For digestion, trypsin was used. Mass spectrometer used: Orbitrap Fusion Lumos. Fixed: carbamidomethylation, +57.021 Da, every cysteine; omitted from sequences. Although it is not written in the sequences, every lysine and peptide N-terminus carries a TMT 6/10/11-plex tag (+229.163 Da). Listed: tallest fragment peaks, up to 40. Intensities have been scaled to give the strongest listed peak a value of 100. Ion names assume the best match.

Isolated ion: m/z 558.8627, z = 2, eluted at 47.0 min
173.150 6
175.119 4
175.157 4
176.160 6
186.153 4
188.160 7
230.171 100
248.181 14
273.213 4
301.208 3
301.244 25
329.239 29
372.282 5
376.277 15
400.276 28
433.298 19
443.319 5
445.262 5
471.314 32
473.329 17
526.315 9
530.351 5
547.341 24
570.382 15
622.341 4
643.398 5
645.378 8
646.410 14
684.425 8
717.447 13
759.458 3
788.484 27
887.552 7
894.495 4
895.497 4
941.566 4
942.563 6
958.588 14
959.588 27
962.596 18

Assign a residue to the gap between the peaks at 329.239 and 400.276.
The two peaks differ by 71.037; this matches alanine (A), residue mass 71.037.

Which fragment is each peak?
230.17,intact tag
301.24,a1
329.24,b1
372.28,a2
376.28,y1
400.28,b2
433.30,y2
443.32,a3
471.31,b3
547.34,y3
570.38,b4
646.41,y4
684.43,b5
717.45,y5
788.48,y6

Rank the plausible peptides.
1. VAAVNGK (almost certain)

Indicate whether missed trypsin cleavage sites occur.
No.

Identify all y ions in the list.
y1, y2, y3, y4, y5 and y6.

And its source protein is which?
Neural cell adhesion molecule 2 (Ncam2, O35136), residues 569 to 575 (other genes whose proteins hold it: 1).

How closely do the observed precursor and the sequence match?
Calc. m/z 558.8607, error +3.6 ppm.